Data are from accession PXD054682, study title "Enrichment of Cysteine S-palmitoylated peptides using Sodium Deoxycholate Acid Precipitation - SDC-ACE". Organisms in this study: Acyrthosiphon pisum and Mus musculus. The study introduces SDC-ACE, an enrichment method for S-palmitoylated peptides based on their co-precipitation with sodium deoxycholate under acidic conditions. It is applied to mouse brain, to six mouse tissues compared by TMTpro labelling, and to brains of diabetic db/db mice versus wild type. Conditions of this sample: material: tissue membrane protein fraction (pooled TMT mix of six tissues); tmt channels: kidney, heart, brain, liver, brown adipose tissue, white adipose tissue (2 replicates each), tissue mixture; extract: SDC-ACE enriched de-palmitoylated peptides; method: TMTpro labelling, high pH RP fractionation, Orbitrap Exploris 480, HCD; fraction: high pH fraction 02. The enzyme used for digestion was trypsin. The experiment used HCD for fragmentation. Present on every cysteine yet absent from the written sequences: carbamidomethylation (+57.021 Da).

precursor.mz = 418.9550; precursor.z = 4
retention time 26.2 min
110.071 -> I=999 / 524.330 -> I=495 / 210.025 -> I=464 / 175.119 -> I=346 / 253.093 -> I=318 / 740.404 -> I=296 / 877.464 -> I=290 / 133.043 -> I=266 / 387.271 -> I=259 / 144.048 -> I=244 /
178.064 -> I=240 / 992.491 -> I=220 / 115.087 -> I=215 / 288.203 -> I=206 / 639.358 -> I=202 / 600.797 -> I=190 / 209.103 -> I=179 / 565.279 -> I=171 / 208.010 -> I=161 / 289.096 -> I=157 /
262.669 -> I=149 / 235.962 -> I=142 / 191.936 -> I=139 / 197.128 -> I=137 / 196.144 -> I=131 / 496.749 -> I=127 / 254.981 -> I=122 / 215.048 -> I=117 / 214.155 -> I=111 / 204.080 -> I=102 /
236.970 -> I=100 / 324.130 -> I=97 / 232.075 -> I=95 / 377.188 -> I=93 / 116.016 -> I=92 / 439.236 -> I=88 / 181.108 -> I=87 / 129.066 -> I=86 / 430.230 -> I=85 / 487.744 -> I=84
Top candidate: ACQIAHDHTDHVIR
Assignment confidence: almost certain
Mods: only the fixed ones; Chemical formula: C69H109N25O22S; Monoisotopic mass: 1671.7900 Da; Intensity explained: 69%; Bond coverage: 11 of 13; Source protein: Cytochrome P450 4B1 (Cyp4b1, Q64462); Residues: 249-262
Peak identities:
110.071 -> I=999 "immonium H" / 524.330 -> I=495 "y4" / 210.025 -> I=464 "n/a" / 175.119 -> I=346 "y1" / 253.093 -> I=318 "internal-HD" / 740.404 -> I=296 "y6" / 877.464 -> I=290 "y7" / 133.043 -> I=266 "immonium C(cam)" / 387.271 -> I=259 "y3" / 144.048 -> I=244 "n/a" /
178.064 -> I=240 "n/a" / 992.491 -> I=220 "y8" / 115.087 -> I=215 "n/a" / 288.203 -> I=206 "y2" / 639.358 -> I=202 "y5" / 600.797 -> I=190 "y10++" / 209.103 -> I=179 "internal-AH" / 565.279 -> I=171 "y9++" / 208.010 -> I=161 "n/a" / 289.096 -> I=157 "internal-CQ" /
262.669 -> I=149 "y4++" / 235.962 -> I=142 "n/a" / 191.936 -> I=139 "n/a" / 197.128 -> I=137 "n/a" / 196.144 -> I=131 "n/a" / 496.749 -> I=127 "y8++" / 254.981 -> I=122 "n/a" / 215.048 -> I=117 "n/a" / 214.155 -> I=111 "n/a" / 204.080 -> I=102 "a2" /
236.970 -> I=100 "n/a" / 324.130 -> I=97 "internal-AHD" / 232.075 -> I=95 "b2" / 377.188 -> I=93 "y9+++" / 116.016 -> I=92 "n/a" / 439.236 -> I=88 "y7++" / 181.108 -> I=87 "internal-AH-CO" / 129.066 -> I=86 "n/a" / 430.230 -> I=85 "y7-H2O++" / 487.744 -> I=84 "y8-H2O++"